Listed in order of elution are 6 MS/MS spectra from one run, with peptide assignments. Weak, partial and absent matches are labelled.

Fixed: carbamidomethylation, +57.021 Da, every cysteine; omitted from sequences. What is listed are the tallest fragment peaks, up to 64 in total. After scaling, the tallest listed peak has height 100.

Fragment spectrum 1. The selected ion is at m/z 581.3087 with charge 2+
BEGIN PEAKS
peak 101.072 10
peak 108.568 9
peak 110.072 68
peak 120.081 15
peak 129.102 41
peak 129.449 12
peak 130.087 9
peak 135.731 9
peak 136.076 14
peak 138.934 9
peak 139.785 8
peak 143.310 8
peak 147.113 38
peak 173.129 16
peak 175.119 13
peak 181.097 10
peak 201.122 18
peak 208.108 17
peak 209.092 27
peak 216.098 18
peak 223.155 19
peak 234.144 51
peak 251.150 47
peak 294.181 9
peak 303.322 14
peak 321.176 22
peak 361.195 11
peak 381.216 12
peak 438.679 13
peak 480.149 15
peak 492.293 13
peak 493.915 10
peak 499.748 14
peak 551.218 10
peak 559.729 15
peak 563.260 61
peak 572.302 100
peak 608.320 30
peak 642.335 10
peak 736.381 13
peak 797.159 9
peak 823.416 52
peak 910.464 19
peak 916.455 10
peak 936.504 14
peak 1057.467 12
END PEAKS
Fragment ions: a1 101.072 | y1-H2O 129.102 | y1-NH3 130.087 | y1 147.113 | internal IS-CO 173.129 | internal IS 201.122 | b2-H2O 208.108 | b2-NH3 209.092 | internal SQ 216.098 | y2 234.144 | y3 321.176 | precursor-H2O^2 572.302 | y6 608.320 | y7 736.381 | y8 823.416 | b9-H2O 910.464 | y9 936.504
Interpretation: QPISQSSISSK
Estimated confidence: 0.98
Next best: none close

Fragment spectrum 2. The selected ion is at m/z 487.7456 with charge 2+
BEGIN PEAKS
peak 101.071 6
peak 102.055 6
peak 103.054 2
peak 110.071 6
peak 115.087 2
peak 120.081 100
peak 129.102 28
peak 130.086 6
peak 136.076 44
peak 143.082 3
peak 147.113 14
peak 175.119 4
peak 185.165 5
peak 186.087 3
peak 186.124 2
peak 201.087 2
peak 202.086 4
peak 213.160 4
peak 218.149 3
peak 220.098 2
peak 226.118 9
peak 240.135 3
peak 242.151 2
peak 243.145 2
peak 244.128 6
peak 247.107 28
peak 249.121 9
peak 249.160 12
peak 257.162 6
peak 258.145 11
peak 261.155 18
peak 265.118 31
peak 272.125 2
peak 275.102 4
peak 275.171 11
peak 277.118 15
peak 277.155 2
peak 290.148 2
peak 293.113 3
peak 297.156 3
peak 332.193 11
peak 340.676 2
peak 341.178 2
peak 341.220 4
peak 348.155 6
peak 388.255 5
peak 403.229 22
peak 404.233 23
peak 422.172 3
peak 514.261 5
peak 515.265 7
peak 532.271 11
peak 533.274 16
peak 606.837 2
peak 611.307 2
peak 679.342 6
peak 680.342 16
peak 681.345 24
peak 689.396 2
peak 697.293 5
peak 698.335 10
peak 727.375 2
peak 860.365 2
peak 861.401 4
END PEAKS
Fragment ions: imm. E 102.055 | y1-H2O 129.102 | y1-NH3 130.086 | imm. Y 136.076 | y1 147.113 | y2 218.149 | a2 249.160 | b2 277.155 | y5 611.307 | y6 698.335 | y7 861.401
Interpretation: LYSYTEAK
Estimated confidence: 0.75
Next best: none close
Likely co-fragmented peptide: EYFEAANK (2+), giving y2 261.155 | b2 293.113 | y3 332.193 | y4 403.229 | y5 532.271 | y6 679.342

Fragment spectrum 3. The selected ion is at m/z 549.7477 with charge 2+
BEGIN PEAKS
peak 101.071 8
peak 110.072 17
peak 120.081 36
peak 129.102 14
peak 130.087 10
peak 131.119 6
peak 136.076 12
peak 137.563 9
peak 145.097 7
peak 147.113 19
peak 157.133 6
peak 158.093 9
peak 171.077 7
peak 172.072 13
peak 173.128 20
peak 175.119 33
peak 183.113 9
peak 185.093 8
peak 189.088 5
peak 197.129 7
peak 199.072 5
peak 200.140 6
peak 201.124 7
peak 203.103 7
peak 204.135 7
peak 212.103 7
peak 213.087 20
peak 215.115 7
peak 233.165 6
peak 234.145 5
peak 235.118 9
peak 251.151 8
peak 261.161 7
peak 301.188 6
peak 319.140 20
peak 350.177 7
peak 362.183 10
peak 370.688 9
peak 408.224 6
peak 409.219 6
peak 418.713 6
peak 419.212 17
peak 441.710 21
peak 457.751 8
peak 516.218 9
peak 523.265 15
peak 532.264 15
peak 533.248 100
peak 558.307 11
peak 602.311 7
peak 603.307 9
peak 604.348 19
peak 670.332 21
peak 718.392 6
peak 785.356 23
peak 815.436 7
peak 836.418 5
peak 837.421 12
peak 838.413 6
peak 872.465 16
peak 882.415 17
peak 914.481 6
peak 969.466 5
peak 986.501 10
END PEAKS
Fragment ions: imm. F 120.081 | imm. Y 136.076 | y1-NH3 158.093 | y1 175.119 | a2 189.088 | b2-H2O 199.072 | y3 409.219 | y7^2 441.710 | y4 523.265 | y5 670.332 | y6 785.356 | y7 882.415
Interpretation: ESPDFNAYR
Estimated confidence: 0.95
Next best: none close

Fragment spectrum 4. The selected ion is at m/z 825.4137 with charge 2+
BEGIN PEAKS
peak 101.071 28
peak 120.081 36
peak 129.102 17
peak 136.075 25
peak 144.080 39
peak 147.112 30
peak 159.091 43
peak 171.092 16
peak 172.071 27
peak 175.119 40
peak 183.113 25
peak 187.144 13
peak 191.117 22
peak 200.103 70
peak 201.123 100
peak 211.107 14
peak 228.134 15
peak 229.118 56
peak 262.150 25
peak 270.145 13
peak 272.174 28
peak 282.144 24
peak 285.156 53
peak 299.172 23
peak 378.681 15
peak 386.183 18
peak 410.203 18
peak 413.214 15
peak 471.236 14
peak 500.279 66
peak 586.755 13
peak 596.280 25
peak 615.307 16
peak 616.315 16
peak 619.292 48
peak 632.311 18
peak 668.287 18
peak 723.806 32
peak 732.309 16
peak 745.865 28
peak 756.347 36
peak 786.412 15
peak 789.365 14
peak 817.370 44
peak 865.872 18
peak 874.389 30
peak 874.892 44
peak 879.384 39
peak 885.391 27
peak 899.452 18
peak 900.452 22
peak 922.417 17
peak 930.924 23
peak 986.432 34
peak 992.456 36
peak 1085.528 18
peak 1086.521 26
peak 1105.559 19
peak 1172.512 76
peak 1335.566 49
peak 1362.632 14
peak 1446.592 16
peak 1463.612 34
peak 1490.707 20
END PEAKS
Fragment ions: imm. Q 101.071 | y1 175.119 | y2 262.150 | b3-H2O 270.145 | y5 632.311 | y7 879.384 | y8 992.456 | y9 1105.559 | y11 1362.632
Interpretation: TSVEQLISCPICSR
Estimated confidence: 0.75
Next best: none close

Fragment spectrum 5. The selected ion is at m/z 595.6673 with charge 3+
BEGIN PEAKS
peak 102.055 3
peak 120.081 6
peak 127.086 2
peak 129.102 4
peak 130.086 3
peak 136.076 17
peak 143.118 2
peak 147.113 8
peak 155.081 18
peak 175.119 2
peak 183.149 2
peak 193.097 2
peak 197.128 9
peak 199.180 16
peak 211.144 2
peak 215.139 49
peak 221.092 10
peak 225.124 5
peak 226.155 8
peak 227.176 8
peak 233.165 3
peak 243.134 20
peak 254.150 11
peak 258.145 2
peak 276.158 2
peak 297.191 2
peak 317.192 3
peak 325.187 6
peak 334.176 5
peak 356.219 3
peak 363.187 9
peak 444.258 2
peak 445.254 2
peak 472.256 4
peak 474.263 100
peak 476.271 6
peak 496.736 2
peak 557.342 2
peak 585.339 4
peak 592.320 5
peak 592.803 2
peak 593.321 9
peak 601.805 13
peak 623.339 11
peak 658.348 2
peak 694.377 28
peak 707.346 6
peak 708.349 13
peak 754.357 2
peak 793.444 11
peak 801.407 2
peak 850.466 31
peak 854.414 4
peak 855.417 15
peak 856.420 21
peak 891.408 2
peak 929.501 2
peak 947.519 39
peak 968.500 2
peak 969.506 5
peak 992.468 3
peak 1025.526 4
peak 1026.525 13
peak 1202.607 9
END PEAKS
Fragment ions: imm. E 102.055 | y1 175.119 | a2 199.180 | b2 227.176 | y11-H2O^2 592.803 | y11^2 601.805 | y12^2 658.348 | y8 929.501 | y11 1202.607
Interpretation: ILRSLEGSDDAVLLQR
Estimated confidence: 0.35
Next best: none close

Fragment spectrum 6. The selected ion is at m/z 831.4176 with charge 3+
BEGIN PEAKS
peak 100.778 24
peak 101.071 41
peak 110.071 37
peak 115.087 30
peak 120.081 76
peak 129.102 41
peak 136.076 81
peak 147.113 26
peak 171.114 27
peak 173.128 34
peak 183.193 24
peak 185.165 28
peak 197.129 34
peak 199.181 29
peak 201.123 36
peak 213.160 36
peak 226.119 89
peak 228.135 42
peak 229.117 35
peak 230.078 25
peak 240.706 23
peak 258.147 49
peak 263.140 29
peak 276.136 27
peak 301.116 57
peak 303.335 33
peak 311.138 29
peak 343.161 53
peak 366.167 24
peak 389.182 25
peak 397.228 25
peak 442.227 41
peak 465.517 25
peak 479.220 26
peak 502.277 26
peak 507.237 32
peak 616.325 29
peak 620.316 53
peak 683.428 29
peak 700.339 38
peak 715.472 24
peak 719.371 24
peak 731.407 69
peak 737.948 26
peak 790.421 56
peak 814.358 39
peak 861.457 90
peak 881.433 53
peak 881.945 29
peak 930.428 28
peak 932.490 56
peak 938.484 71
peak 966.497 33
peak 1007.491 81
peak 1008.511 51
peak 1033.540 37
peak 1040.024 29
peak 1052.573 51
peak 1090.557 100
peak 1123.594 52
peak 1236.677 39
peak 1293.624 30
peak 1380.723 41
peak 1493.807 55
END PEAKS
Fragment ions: no assignments
Interpretation: none found

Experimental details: The sample was digested using trypsin. Dissociation method: HCD.